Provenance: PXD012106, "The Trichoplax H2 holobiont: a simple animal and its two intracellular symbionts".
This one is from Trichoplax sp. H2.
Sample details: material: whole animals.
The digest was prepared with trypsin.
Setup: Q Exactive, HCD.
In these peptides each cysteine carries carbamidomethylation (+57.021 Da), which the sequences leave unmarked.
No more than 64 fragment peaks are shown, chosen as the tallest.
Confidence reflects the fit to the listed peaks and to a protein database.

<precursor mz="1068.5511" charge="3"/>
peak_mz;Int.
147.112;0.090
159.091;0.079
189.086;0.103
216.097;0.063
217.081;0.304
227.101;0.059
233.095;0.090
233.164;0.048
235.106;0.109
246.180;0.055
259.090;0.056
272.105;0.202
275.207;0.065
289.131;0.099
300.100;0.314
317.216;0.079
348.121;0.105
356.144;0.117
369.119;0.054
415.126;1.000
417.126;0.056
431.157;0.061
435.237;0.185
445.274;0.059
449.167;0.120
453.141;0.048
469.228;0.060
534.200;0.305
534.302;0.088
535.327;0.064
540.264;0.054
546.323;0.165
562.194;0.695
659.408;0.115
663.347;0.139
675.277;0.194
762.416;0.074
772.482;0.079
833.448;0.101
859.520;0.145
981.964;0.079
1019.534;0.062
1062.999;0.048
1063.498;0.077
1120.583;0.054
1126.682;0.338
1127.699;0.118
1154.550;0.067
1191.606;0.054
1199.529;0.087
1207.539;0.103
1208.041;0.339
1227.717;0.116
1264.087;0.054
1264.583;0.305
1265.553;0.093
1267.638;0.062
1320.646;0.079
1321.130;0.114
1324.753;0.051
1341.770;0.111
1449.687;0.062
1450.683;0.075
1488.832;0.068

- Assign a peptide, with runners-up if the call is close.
    SEMTPEELAKVEEELFNTGPLSILTQAVK (confidence 99%)

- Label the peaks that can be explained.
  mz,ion
1126.682,y11
217.081,b2
546.323,y5
859.520,y8
449.167,b4
356.144,internal PEE
1227.717,y12
659.408,y6
1321.130,b24-NH3++
1341.770,y13
348.121,b3
189.086,a2
147.112,y1
772.482,y7
1320.646,b24-H2O++
317.216,y3
1488.832,y14
535.327,y10++
431.157,b4-H2O
469.228,internal PEEL
445.274,y4
246.180,y2
540.264,internal PEELA
1324.753,y13-NH3